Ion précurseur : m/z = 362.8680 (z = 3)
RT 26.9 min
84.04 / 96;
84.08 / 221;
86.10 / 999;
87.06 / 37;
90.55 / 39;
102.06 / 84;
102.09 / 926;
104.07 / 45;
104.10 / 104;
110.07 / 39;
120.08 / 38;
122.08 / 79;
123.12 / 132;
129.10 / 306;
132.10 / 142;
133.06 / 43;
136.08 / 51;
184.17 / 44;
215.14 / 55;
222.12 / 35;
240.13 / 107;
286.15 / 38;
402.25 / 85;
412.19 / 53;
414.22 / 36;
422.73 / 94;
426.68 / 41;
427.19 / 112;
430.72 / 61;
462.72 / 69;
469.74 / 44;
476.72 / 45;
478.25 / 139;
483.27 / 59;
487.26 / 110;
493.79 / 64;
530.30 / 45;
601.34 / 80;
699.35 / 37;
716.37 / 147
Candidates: {"LEKDAQNRL": "99%"}
Formula: C45H79N15O16 | Mass error: -0.7 ppm | Matched intensity: 49% | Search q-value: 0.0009 | From protein: Transcriptional regulator QRICH1 (QRICH1, Q2TAL8) | Residues: 493-501
Peak labels:
84.04 / 96 imm. E-H2O;
84.08 / 221 imm. K-NH3;
86.10 / 999 imm. L/I;
87.06 / 37 imm. N;
90.55 / 39 ?;
102.06 / 84 imm. E;
102.09 / 926 ?;
104.07 / 45 ?;
104.10 / 104 ?;
110.07 / 39 ?;
120.08 / 38 ?;
122.08 / 79 ?;
123.12 / 132 ?;
129.10 / 306 ?;
132.10 / 142 y1;
133.06 / 43 ?;
136.08 / 51 ?;
184.17 / 44 ?;
215.14 / 55 a2;
222.12 / 35 ?;
240.13 / 107 ?;
286.15 / 38 ?;
402.25 / 85 y3;
412.19 / 53 ?;
414.22 / 36 y7-NH3^2;
422.73 / 94 y7^2;
426.68 / 41 ?;
427.19 / 112 ?;
430.72 / 61 ?;
462.72 / 69 ?;
469.74 / 44 b8-NH3^2;
476.72 / 45 ?;
478.25 / 139 b8^2;
483.27 / 59 ?;
487.26 / 110 y8^2;
493.79 / 64 ?;
530.30 / 45 y4;
601.34 / 80 y5;
699.35 / 37 y6-NH3;
716.37 / 147 y6

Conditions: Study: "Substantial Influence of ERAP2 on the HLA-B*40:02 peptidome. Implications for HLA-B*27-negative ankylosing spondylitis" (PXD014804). The sample originates from Homo sapiens. Experimental condition: strain: HMy2.C1R transfected with HLA-B*40:02; material: B lymphoblastoid cells; extract: HLA class I-bound peptides (W6/32 immunoaffinity, acid elution). Protease treatment was omitted before the peptides were measured. Measured on Q Exactive (HCD).